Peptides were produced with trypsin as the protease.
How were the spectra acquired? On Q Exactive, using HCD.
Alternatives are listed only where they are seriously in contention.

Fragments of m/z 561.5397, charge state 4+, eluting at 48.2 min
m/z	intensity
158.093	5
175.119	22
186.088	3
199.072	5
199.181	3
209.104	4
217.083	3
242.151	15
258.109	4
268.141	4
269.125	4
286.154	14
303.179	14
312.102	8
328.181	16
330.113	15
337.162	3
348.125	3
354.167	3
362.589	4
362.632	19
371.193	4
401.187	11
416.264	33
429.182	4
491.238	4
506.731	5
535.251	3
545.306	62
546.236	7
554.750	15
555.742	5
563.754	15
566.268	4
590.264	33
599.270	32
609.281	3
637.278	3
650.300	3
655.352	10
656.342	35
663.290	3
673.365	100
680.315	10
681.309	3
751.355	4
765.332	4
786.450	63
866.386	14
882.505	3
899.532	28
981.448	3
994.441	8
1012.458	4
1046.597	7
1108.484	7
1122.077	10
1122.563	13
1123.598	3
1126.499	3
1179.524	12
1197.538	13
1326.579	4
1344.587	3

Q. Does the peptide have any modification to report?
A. Negative.

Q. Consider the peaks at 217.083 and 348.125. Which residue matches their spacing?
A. With a residue mass of 131.040, methionine (M) matches the gap of 131.042.

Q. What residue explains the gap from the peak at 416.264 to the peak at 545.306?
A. The gap comes to 129.042. The residue that fits is glutamate (E), residue mass 129.043.

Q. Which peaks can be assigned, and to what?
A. [(175.119, "y1 +R"), (303.179, "y2 +Q"), (416.264, "y3 +I"), (545.306, "y4 +E"), (673.365, "y5 +Q"), (786.450, "y6 +L"), (899.532, "y7 +L"), (1046.597, "y8 +F"), (217.083, "b2 +ES"), (348.125, "b3 +M"), (1012.458, "b9"), (506.731, "b9(2+)"), (1126.499, "b10 +N"), (563.754, "b10(2+)"), (1197.538, "b11 +A"), (599.270, "b11(2+)"), (158.093, "y1-NH3"), (286.154, "y2-NH3"), (655.352, "y5-H2O"), (656.342, "y5-NH3"), (328.181, "y5-H2O(2+)"), (882.505, "y7-NH3"), (199.072, "b2-H2O"), (330.113, "b3-H2O"), (429.182, "b4-H2O"), (637.278, "b6-H2O"), (765.332, "b7-H2O"), (866.386, "b8-H2O"), (994.441, "b9-H2O"), (1108.484, "b10-H2O"), (554.750, "b10-H2O(2+)"), (1179.524, "b11-H2O"), (590.264, "b11-H2O(2+)"), (1326.579, "b12-H2O"), (1122.077, "precursor(2+)"), (186.088, "int(NA)"), (209.104, "int(AH)"), (242.151, "int(LQ)"), (258.109, "int(QE)"), (337.162, "int(AHQ)"), (371.193, "int(LQE)")]

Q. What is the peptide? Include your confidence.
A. {"ESMVAHQTQNAFLLQEIQR": 0.99}

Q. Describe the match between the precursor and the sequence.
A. We calculate m/z 561.5364, so the error is +5.9 ppm.

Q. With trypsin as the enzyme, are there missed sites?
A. It has none.